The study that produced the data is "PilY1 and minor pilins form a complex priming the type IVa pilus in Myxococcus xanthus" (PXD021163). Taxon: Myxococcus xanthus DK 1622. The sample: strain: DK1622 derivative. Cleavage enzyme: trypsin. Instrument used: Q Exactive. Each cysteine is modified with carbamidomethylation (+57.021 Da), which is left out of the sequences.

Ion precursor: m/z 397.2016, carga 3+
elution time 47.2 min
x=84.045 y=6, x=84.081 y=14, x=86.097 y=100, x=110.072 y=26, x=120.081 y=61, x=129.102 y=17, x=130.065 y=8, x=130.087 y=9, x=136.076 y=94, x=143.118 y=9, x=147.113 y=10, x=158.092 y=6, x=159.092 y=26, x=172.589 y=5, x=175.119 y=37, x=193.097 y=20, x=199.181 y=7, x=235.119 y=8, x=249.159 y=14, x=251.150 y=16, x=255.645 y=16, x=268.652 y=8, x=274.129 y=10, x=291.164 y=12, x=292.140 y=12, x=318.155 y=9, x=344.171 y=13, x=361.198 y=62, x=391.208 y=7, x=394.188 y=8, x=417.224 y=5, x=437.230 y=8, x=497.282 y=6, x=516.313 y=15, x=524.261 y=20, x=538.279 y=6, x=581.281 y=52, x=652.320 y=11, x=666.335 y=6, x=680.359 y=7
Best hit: GPHVFAGYWR, probability 99%
Modified residues: none | Theoretical neutral mass: 1188.5829 Da | Backbone bonds with an ion: 7 of 9 | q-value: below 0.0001 | Measured neutral mass: 1188.583 Da | Stretches of unproven order: G1-H3
Peak identities: imm H at 110.07, imm F at 120.08, imm Y at 136.08, y1-NH3 at 158.09, imm W at 159.09, y2-NH3++ at 172.59, y1 at 175.12, int(PH) at 235.12, b3-H2O at 274.13, b3 at 292.14, y2-NH3 at 344.17, y2 at 361.20, b4 at 391.21, y3 at 524.26, b5 at 538.28, y4 at 581.28, y5 at 652.32, b7 at 666.34